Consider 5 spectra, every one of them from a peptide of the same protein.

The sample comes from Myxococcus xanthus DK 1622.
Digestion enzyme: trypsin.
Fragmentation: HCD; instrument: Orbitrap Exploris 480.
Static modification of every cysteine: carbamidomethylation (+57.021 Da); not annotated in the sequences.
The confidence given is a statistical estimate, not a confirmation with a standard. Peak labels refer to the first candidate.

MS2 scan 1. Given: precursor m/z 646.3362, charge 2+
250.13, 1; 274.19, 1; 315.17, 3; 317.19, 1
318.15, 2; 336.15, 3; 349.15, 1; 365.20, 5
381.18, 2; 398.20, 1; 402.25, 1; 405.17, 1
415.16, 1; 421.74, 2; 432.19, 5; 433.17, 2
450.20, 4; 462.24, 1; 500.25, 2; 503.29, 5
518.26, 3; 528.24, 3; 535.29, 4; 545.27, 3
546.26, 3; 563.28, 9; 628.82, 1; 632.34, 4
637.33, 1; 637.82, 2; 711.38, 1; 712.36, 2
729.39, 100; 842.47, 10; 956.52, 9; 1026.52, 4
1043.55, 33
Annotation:
274.19: y2
315.17: int. SNL
318.15: b3-H2O
336.15: b3
349.15: int. FSN
365.20: y6^2
402.25: y3
421.74: y7^2
432.19: b4-H2O
433.17: b4-NH3
450.20: b4
462.24: int. FSNL
503.29: y4
535.29: a5
545.27: b5-H2O
546.26: b5-NH3
563.28: b5
632.34: y5
637.33: p-H2O^2
637.82: p-NH3^2
711.38: y6-H2O
712.36: y6-NH3
729.39: y6
842.47: y7
956.52: y8
1026.52: y9-NH3
1043.55: y9
Putative peptide: TFSNLPETQVR (confidence 0.99)

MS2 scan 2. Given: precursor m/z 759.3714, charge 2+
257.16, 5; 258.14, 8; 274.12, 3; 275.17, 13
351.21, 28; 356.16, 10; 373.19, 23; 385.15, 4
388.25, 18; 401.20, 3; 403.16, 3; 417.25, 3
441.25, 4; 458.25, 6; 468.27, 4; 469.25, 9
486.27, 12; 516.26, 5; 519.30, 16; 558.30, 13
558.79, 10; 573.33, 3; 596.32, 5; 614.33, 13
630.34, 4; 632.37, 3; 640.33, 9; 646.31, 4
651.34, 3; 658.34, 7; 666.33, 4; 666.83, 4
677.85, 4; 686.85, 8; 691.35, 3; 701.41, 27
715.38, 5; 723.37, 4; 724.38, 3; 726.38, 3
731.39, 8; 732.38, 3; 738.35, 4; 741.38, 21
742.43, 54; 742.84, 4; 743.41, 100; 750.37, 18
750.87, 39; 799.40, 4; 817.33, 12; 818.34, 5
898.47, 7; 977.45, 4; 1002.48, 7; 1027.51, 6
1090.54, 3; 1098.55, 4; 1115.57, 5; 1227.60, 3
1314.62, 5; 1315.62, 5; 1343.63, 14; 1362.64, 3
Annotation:
274.12: b2
385.15: b3-H2O
403.16: b3
417.25: y3
458.25: y7^2
558.30: y9^2
666.33: y11^2
666.83: y11^2 iso1
701.41: y5
750.37: p-H2O^2
750.87: p-NH3^2
799.40: y6-NH3
817.33: b7
898.47: y7-NH3
1027.51: y8-NH3
1098.55: y9-NH3
1115.57: y9
1227.60: y10-NH3
1314.62: y11-NH3
1315.62: a11
1343.63: b11
Putative peptide: WSEAEVDQRLER (confidence 0.99)

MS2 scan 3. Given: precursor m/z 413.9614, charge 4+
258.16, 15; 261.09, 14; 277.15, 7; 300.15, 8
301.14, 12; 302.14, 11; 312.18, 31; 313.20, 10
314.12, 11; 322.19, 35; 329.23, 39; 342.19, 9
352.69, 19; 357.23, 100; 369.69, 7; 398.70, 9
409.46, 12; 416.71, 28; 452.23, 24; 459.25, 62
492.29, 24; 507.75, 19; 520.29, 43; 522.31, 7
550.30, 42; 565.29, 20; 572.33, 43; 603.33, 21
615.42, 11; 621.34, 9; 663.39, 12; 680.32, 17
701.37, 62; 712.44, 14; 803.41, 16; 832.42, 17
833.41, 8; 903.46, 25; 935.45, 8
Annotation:
258.16: b2
261.09: int. ME
302.14: int. TEA
312.18: y2
329.23: a3
342.19: y5-H2O^2
357.23: b3
409.46: p-H2O^4
416.71: y6^2
452.23: y7^2
459.25: y3
492.29: a4
507.75: y8-H2O^2
520.29: b4
572.33: y4
603.33: b5-H2O
621.34: b5
701.37: y5
803.41: b7-H2O
832.42: y6
903.46: y7
Putative peptide: RTVYTEAMEIFHR (confidence 0.99)

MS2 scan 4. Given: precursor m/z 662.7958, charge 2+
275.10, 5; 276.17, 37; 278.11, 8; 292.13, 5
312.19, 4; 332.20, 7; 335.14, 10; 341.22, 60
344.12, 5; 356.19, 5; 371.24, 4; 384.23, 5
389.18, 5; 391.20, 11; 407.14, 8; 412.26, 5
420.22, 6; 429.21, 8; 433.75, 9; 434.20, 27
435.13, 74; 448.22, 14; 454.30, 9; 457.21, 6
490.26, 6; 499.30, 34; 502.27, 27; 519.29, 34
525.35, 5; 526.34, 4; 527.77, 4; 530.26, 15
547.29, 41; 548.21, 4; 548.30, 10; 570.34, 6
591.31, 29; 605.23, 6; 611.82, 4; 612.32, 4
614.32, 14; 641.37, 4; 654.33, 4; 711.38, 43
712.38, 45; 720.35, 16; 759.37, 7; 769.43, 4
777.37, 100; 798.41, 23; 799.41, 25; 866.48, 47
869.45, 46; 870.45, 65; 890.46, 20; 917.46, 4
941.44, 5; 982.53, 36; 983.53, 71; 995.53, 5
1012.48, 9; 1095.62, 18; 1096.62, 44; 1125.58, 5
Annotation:
275.10: b2
276.17: y2
391.20: y3
407.14: a3
435.13: b3
490.26: y4
548.21: b4
591.31: y5
605.23: b5
720.35: y6
759.37: y7-H2O
777.37: y7
890.46: y8
Putative peptide: [-17.0265]-QYCIGETVDTR (confidence 0.99)
Apparently also in the isolation window: NIIIASPNGAPVR [z=2] - b3 341.22, y3 371.24, b4 454.30, y5 499.30

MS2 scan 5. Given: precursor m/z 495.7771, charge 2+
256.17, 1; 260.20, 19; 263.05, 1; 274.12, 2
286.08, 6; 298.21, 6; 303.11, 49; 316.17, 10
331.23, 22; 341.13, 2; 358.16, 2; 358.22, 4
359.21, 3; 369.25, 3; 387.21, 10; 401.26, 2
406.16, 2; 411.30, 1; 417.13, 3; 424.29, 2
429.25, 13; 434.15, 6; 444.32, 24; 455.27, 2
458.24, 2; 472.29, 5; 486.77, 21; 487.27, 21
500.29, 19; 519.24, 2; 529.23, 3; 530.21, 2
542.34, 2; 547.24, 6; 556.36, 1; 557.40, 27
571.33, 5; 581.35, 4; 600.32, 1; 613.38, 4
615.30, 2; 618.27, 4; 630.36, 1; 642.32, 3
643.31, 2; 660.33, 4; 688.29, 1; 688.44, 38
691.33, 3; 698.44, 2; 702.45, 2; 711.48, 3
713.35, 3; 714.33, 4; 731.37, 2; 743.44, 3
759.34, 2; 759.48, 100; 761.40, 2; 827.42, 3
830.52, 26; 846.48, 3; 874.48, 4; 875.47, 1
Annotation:
260.20: y2
274.12: int. AAM
298.21: int. ILA
303.11: b3
316.17: int. AMI
331.23: y3
358.22: int. MIL
387.21: int. AAMI
406.16: a4
411.30: int. ILAL
429.25: int. AMIL
434.15: b4
444.32: y4
486.77: p-H2O^2
487.27: p-NH3^2
519.24: a5
529.23: b5-H2O
547.24: b5
557.40: y5
660.33: b6
688.44: y6
713.35: b7-H2O
759.48: y7
830.52: y8
Putative peptide: CAAMILALK (confidence 0.99)

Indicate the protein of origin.
Glu/Leu/Phe/Val dehydrogenase family protein (MXAN_4327, Q1D4C2).

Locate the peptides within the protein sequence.
RTVYTEAMEIFHR (10-22), TFSNLPETQVR (66-76), WSEAEVDQRLER (439-450), QYCIGETVDTR (477-487), CAAMILALK (488-496).

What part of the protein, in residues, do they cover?
That is 56 of 509 residues, so 11%.